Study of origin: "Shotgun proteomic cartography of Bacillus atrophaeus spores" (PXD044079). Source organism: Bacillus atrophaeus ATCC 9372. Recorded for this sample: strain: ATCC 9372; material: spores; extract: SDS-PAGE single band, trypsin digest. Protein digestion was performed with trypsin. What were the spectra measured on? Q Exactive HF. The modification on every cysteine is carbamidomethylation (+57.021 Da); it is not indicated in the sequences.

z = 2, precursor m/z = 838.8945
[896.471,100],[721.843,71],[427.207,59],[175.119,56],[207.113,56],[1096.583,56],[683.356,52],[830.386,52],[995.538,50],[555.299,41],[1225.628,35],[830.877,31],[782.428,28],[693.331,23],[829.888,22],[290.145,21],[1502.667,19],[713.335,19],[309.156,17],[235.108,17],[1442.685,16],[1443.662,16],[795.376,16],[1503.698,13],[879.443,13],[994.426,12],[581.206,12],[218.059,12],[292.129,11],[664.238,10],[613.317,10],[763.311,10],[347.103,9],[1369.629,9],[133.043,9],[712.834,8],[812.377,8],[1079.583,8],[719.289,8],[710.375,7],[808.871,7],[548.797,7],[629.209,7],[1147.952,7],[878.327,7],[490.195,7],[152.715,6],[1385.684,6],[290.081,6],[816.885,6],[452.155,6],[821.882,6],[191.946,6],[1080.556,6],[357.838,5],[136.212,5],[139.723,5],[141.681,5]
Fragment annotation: immonium C(cam) at 133.043, y1 at 175.119, a2 at 207.113, int GC at 218.059, b2 at 235.108, int CE at 290.081, y2 at 290.145, b3 at 292.129, int GCE at 347.103, y3 at 427.207, b4 at 452.155, int CETV at 490.195, y9++ at 548.797, y4 at 555.299, b5 at 581.206, y10++ at 613.317, b6-H2O at 664.238, y5 at 683.356, y11++ at 693.331, y12-H2O++ at 712.834, y12-NH3++ at 713.335, y12++ at 721.843, b7-H2O at 763.311, y6 at 782.428, y13++ at 795.376, parent-H2O++ at 829.888, parent-NH3++ at 830.386, b8-NH3 at 878.327, y7-NH3 at 879.443, y7 at 896.471, b9 at 994.426, y8 at 995.538, y9 at 1096.583, y10 at 1225.628, b12-H2O at 1369.629, y12 at 1442.685, b13 at 1502.667
Call: SFGCETVNVQKHDR 0.99
Theoretical neutral mass: 1675.7737 Da
Share of listed intensity explained: 84%
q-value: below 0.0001
Protein: Dehydrogenase (BATR1942_18190, A0ABM5M369)
Protein positions: 238-251
Neutral mass: 1675.774 Da
Order taken from the database: none